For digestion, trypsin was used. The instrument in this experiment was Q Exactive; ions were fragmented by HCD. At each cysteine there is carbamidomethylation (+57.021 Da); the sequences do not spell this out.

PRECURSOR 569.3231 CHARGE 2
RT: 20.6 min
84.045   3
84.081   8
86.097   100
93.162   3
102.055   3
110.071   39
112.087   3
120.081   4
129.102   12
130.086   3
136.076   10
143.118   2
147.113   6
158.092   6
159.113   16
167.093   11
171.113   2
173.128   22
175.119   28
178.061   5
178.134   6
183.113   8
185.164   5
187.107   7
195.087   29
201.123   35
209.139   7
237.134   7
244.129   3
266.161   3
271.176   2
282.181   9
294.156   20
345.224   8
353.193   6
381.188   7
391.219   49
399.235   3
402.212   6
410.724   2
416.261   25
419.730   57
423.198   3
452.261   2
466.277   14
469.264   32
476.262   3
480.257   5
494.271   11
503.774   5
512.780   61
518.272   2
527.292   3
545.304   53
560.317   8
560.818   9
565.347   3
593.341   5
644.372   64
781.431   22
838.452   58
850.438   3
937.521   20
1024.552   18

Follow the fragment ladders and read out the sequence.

Precursor: m/z 569.3231; charge: 2+; neutral mass: 1136.632 Da.

y series (read from the C-terminus; start 19.018, water plus a proton):
y1 175.119: +156.101 = R
y3 345.224: +170.105 = maybe A + V, or G + L/I; order not shown
y4 416.261: +71.037 = A
y5 545.304: +129.043 = E
y6 644.372: +99.068 = V
y7 781.431: +137.059 = H
y8 838.452: +57.021 = G
y9 937.521: +99.069 = V
y10 1024.552: +87.031 = S
Beyond the last y ion, up to the whole peptide (MH+): 113.09 = L/I

b ions: N-terminus first, starting mass one proton (1.007):
b2 201.123: +200.116 = maybe L/I + S, or T + V; order not shown
b ion 494.271: +293.148 = maybe H + R; order not shown
b ion 593.341: +99.070 = V
b ion 850.438: +257.097 = maybe A + W, or C(+57.02) + P, or E + Q; order not shown
Subtract the last b ion from the whole peptide (MH+, less water): 269.19 = maybe L/I + R; order not shown

Across the two ladders, b 850.438 to the complement of y 345.224: 57.02 = G
Across the two ladders, b 850.438 to the complement of y 175.119: 113.09 = L/I

Peptide matched to the spectrum: ISVGHVEAGLR, computed mass 1136.630 Da. The ladders do not distinguish L from I.

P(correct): 99%
Fragment ions:
mz,ion
86.097,imm(L/I)
644.372,y6
512.780,y10^2+
838.452,y8
419.730,y8^2+
545.304,y5
391.219,y7^2+
110.071,imm(H)
201.123,b2
469.264,y9^2+
195.087,int GH
175.119,y1
416.261,y4
781.431,y7
173.128,a2
294.156,int VGH
937.521,y9
1024.552,y10
159.113,int SV-CO
466.277,a5
167.093,int GH-CO
494.271,b5
560.818,p-H2O^2+ isotope
282.181,b3-H2O
183.113,b2-H2O
560.317,p-H2O^2+
345.224,y3
381.188,int SVGH
237.134,int HV
187.107,int SV
209.139,int HV-CO
158.092,y1-NH3
503.774,y10-H2O^2+
593.341,b6
423.198,int GHVE
527.292,y5-H2O
102.055,imm(E)
565.347,a6
399.235,y4-NH3
850.438,b9
112.087,imm(R-NH3)
244.129,int SVG
84.045,imm(E-H2O)
476.262,b5-H2O
171.113,int GL
271.176,y2-NH3
143.118,int GL-CO
410.724,y8-H2O^2+